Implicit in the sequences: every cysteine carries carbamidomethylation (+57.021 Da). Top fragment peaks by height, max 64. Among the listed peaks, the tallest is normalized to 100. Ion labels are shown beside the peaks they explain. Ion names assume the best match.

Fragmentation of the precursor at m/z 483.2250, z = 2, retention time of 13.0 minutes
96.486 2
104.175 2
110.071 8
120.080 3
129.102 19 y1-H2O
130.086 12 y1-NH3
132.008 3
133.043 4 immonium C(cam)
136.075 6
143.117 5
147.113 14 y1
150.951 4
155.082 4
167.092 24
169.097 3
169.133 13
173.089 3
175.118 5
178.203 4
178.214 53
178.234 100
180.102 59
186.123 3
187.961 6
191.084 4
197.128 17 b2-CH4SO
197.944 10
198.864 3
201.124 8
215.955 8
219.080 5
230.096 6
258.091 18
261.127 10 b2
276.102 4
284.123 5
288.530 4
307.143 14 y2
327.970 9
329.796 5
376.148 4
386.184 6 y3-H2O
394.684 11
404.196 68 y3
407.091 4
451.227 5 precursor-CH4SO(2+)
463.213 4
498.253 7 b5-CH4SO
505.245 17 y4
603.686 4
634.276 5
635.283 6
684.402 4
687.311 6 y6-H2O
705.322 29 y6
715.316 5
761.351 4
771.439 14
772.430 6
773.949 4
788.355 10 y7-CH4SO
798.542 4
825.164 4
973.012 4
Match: LM(+15.99)AETPCK
Certainty: 99%
Mods: oxidation on M2; Elemental formula: C39H68N10O14S2; Calculated monoisotopic mass: 964.4358 Da; Mass error: -0.4 ppm; Share of listed intensity explained: 33%; Bond coverage: 5 of 7; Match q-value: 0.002; Precursor neutral mass: 964.435 Da; Order not shown by the fragments: L1-M2, A3-E4

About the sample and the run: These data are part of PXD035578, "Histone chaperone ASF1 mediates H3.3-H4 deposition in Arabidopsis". The sample is from Arabidopsis thaliana. Experimental condition: strain: Col-0; method: IP-MS, 140 min gradient, Orbitrap. For digestion, trypsin was used. Fragmentation: HCD.